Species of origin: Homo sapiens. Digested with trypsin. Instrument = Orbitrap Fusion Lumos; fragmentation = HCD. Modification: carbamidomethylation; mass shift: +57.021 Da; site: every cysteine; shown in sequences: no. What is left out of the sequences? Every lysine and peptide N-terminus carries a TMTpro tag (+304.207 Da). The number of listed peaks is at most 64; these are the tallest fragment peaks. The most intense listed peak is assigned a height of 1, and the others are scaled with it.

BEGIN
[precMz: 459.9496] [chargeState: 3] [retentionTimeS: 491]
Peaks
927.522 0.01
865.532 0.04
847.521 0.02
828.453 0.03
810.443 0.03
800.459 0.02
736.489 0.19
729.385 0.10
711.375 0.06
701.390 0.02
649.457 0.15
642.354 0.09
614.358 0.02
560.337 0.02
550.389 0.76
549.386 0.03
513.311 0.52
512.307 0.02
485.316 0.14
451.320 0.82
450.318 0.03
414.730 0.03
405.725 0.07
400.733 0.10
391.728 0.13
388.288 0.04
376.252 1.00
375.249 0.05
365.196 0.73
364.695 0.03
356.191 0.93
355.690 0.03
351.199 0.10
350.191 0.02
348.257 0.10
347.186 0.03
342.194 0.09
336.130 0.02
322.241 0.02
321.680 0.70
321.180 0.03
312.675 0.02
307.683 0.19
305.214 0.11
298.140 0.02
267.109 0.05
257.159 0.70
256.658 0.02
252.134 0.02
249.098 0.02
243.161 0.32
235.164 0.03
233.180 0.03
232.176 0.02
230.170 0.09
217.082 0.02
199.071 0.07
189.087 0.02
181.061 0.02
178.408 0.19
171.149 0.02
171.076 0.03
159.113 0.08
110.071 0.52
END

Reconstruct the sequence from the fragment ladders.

Neutral mass 1376.827 Da (precursor m/z 459.9496, 3+).

y ions: C-terminus first, starting mass water plus a proton (19.018):
y1 451.320: +432.302 = K(+304.21)
y2 550.389: +99.069 = V
y3 649.457: +99.068 = V
y4 736.489: +87.032 = S
y5 865.532: +129.043 = E
Last y ion to whole peptide (MH+): 512.30 = maybe A + H, after taking off the terminal +304.21; order not shown

Reading from the N-terminal end, the b series starts at a proton (1.007):
b1 376.252: +375.245 = A with the terminal +304.21
b2 513.311: +137.059 = H
b3 642.354: +129.043 = E
b4 729.385: +87.031 = S
b5 828.453: +99.068 = V
b6 927.522: +99.069 = V
Step from the last b ion to MH+ less water: 432.30 = K(+304.21)

Calculated mass 1376.827 Da; matched peptide AHESVVK.

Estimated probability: 99%
Labelled peaks: 451.32: y1, 550.39: y2, 649.46: y3, 736.49: y4, 865.53: y5, 376.25: b1, 513.31: b2, 257.16: b2(2+), 642.35: b3, 321.68: b3(2+), 729.39: b4, 365.20: b4(2+), 828.45: b5, 414.73: b5(2+), 927.52: b6, 847.52: y5-H2O, 312.68: b3-H2O(2+), 711.38: b4-H2O, 356.19: b4-H2O(2+), 810.44: b5-H2O, 405.73: b5-H2O(2+), 348.26: a1, 485.32: a2, 614.36: a3, 701.39: a4, 800.46: a5, 189.09: ES-CO internal, 199.07: ES-H2O internal, 217.08: ES internal, 249.10: HE-H2O internal, 267.11: HE internal, 110.07: imm H, 305.21: whole tag